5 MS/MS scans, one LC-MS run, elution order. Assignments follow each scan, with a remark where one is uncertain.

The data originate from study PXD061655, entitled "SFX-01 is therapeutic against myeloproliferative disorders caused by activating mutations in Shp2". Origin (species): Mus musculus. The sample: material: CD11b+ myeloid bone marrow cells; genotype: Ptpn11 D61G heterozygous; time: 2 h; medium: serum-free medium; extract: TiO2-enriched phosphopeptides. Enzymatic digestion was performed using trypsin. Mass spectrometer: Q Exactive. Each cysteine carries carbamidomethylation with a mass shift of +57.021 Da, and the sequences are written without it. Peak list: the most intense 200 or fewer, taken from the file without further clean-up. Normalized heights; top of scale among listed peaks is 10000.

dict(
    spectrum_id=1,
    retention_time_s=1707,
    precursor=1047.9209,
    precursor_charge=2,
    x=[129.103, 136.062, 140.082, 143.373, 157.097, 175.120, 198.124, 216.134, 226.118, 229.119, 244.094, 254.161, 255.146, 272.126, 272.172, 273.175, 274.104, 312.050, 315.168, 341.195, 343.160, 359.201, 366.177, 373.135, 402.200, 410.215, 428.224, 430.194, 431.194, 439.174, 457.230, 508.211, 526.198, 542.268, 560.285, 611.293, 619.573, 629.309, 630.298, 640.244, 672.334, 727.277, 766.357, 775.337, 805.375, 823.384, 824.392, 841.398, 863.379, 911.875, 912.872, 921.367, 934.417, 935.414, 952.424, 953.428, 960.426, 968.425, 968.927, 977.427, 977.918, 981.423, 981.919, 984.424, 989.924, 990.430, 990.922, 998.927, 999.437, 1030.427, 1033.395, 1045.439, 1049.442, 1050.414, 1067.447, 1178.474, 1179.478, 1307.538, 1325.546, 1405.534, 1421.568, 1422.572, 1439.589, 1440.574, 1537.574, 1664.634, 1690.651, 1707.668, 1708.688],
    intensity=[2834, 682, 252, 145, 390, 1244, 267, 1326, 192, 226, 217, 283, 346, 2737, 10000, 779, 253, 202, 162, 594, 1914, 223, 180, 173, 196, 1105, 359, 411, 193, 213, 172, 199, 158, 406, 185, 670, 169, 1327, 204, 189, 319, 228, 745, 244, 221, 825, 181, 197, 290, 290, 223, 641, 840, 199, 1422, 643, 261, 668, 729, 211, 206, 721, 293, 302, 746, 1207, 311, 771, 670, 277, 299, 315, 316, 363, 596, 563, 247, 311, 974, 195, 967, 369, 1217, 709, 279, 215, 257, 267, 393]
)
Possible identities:
1. KSGASCPSSKNSS(+79.97)PNSS(+79.97)PR [0.45]
2. KSGASCPSSKNS(+79.97)SPNSS(+79.97)PR [0.25]
3. KSGASCPSS(+79.97)KNSSPNSS(+79.97)PR [0.15]
4. something else [0.15]
Same sequence; the site is what is uncertain.
Neutral mass: 2093.827 Da
Peak identities (best match):
ion	m/z
y1 +R	175.120
y2 +P	272.172
y3 +S(+79.97)	439.174
y4 +S	526.198
y5 +N	640.244
y14	1664.634
b2 +KS	216.134
b8	775.337
y2-H2O	254.161
y3-H3PO4	341.195
y4-H3PO4	428.224
y5-H3PO4	542.268
b2-H2O	198.124
b3-H2O	255.146
b18-H3PO4(2+)	911.875
prec-H3PO4(2+)	998.927
PSS internal	272.126
y2+i	273.175
prec-H3PO4(2+)+i	999.437

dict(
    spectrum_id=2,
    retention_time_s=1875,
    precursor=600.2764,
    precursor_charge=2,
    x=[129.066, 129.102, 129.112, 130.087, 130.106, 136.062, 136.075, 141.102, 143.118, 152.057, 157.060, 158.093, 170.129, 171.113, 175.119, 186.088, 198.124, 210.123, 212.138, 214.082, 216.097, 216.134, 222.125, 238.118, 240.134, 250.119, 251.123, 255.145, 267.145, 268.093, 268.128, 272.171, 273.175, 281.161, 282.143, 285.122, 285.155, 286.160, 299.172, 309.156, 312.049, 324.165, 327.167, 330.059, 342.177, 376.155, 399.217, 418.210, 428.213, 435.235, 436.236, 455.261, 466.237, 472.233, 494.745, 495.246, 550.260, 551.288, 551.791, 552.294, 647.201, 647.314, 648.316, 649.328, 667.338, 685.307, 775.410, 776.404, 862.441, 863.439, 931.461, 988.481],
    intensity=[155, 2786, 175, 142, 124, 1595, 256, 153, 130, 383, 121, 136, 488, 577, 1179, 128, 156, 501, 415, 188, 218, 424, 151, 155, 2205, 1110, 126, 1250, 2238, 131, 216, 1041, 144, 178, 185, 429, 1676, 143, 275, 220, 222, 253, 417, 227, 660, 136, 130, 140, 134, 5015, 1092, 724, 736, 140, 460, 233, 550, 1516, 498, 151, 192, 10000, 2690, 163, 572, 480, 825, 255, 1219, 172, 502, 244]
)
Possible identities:
1. LGS(+79.97)SKPDYPR [0.98]
Chemical formula: C49H79N14O19P; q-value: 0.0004; Neutral mass: 1198.538 Da; Stretches of unproven order: L1-G2
Peak identities:
ion	m/z
y1 +R	175.119
y2 +P	272.171
y3 +Y	435.235
y4 +D	550.260
y5 +P	647.314
y6 +K	775.410
y7 +S	862.441
b2 +LG	171.113
y1-NH3	158.093
y2-NH3	255.145
y3-NH3	418.210
y8-H3PO4	931.461
y8-H3PO4(2+)	466.237
y9-H3PO4	988.481
y9-H3PO4(2+)	494.745
b3-H3PO4	240.134
b4-H3PO4	327.167
b5-H3PO4	455.261
b7-H3PO4	667.338
a2	143.118
prec-H3PO4(2+)	551.288
SK-H2O internal	198.124
SK internal	216.134
SKPD internal	428.213
Imm-R	129.112
Imm-Y	136.075
y2+i	273.175
y3+i	436.236
y9-H3PO4(2+)+i	495.246
prec-H3PO4(2+)+i	551.791
prec-H3PO4(2+)+2i	552.294
y5+i	648.316
y7+i	863.439

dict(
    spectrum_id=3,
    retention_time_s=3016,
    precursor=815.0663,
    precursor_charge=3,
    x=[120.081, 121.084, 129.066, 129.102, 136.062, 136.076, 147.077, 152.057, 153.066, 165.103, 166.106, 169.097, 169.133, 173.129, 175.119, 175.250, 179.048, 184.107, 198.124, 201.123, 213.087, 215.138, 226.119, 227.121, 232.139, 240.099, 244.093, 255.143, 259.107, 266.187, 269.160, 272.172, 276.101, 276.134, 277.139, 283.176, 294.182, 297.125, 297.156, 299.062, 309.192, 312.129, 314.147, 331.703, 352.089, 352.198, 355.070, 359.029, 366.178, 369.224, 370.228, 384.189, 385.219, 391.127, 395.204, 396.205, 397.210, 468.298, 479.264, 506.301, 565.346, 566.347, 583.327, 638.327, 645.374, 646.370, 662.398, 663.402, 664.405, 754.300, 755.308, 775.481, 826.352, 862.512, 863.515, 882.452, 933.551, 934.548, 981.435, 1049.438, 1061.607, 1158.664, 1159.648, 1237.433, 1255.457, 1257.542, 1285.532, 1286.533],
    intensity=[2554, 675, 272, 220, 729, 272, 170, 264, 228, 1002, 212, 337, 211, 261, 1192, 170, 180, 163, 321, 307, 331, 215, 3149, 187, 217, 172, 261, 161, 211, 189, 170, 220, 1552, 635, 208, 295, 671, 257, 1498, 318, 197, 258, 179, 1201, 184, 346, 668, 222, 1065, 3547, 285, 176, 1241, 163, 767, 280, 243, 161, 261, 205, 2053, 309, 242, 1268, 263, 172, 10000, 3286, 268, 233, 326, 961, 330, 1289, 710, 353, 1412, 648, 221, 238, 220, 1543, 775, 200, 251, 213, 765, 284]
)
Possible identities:
1. VERPSS(+79.97)PFSM(+15.99)APQASLPPVPPR [0.75]
2. VERPS(+79.97)SPFSM(+15.99)APQASLPPVPPR [0.20]
Same sequence; the site is what is uncertain.
Neutral mass: 2442.177 Da
Peak identities (best match):
ion	m/z
y1 +R	175.119
y2 +P	272.172
y3 +P	369.224
y4 +V	468.298
y5 +P	565.346
y5(2+)	283.176
y6 +P	662.398
y6(2+)	331.703
y7 +L	775.481
y8 +S	862.512
y9 +A	933.551
y10 +Q	1061.607
y11 +P	1158.664
b3 +VER	385.219
b11	1285.532
y2-NH3	255.143
y3-NH3	352.198
y6-NH3	645.374
b3-H2O(2+)	184.107
b6-H3PO4	638.327
b8-H3PO4	882.452
b9-H2O	1049.438
b15-NH3(2+)	826.352
a2	201.123
AP internal	169.097
PQ-CO internal	198.124
PQ internal	226.119
PPV internal	294.182
APQ internal	297.156
PSS(+79.97) internal	352.089
PQAS internal	384.189
Imm-F	120.081
Imm-F+i	121.084
PQ internal+i	227.121
y3+i	370.228
y5+i	566.347
y6+i	663.402
y6+2i	664.405
y8+i	863.515
y9+i	934.548
b11+i	1286.533

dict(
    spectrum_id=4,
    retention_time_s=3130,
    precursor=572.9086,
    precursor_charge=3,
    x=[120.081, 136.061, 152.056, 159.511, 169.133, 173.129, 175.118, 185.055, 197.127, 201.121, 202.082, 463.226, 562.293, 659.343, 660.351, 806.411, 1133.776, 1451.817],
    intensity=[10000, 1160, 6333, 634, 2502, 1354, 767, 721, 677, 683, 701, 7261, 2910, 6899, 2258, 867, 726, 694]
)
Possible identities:
1. VDDDS(+79.97)LGEFPVSNSR [0.90]
Chemical formula: C68H106N19O31P; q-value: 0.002; Neutral mass: 1715.704 Da; Stretches of unproven order: V1-E8, S12-S14
Peak identities:
ion	m/z
y1 +R	175.118
y4 +SNS	463.226
y5 +V	562.293
y6 +P	659.343
y7 +F	806.411
PV-CO internal	169.133
PV internal	197.127
SN internal	202.082
Imm-F	120.081
y6+i	660.351

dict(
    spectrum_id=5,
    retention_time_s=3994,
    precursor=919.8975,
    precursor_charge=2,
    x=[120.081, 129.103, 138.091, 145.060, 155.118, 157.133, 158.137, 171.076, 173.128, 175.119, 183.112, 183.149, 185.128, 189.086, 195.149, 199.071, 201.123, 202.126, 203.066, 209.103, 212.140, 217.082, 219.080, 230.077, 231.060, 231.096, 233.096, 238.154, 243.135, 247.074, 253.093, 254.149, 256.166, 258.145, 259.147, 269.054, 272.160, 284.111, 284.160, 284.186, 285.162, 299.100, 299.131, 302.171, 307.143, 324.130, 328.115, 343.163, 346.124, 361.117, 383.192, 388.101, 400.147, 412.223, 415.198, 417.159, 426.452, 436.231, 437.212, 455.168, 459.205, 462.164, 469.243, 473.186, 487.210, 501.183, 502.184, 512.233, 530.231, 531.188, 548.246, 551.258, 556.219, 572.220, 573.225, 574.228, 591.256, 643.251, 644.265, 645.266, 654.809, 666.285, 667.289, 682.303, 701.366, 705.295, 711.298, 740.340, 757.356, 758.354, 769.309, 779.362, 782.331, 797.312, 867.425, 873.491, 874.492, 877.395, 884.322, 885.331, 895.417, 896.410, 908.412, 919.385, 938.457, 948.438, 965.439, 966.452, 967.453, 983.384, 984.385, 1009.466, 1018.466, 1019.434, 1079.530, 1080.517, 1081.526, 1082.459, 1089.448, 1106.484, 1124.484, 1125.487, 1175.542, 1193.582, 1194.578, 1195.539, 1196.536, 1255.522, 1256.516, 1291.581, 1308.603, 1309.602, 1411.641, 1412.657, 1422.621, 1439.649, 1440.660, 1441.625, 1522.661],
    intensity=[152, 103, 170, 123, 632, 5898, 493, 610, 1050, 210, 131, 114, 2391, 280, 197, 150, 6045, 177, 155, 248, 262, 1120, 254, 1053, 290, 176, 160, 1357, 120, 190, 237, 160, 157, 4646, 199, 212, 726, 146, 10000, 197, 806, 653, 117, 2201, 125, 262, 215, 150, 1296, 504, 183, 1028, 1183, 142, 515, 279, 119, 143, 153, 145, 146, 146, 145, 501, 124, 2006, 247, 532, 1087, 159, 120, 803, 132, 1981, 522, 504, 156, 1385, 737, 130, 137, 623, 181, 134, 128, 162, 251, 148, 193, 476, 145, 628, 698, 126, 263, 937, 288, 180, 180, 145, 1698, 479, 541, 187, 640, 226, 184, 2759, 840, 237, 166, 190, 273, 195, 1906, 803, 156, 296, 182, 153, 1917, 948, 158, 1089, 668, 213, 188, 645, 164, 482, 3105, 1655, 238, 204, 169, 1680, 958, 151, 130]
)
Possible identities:
1. AISEELDHALNDMTS(+79.97)I [0.99]
Chemical formula: C73H120N19O32PS; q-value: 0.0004; Neutral mass: 1837.780 Da; Stretches of unproven order: A1-I2, E4-D7, S15-I16
Peak identities:
ion	m/z
y2 +S(+79.97)I	299.100
y3 +T	400.147
y4 +M	531.188
b2 +AI	185.128
b3 +S	272.160
b7	758.354
b8 +H	895.417
b9 +A	966.452
b10 +L	1079.530
b11 +N	1193.582
b12 +D	1308.603
b12(2+)	654.809
b13 +M	1439.649
y2-H3PO4	201.123
y3-H3PO4	302.171
b3-H2O	254.149
b4-H2O	383.192
b5-H2O	512.233
b7-H2O	740.340
b8-H2O	877.395
b9-H2O	948.438
b12-NH3	1291.581
b13-NH3	1422.621
a2	157.133
a8	867.425
a9	938.457
a13	1411.641
SE-CO internal	189.086
SE-H2O internal	199.071
HA internal	209.103
SE internal	217.082
DM-CO internal	219.080
ND internal	230.077
MT internal	233.096
EL internal	243.135
DM internal	247.074
DH internal	253.093
TS(+79.97) internal	269.054
DHA internal	324.130
SEE-H2O internal	328.115
LND internal	343.163
SEE internal	346.124
NDM internal	361.117
HALN internal	436.231
LDHA internal	437.212
ISEE internal	459.205
NDMT internal	462.164
a2+i	158.137
y2-H3PO4+i	202.126
b9+i	967.453
b11+i	1194.578
b12+i	1309.602
a13+i	1412.657
b13+i	1440.660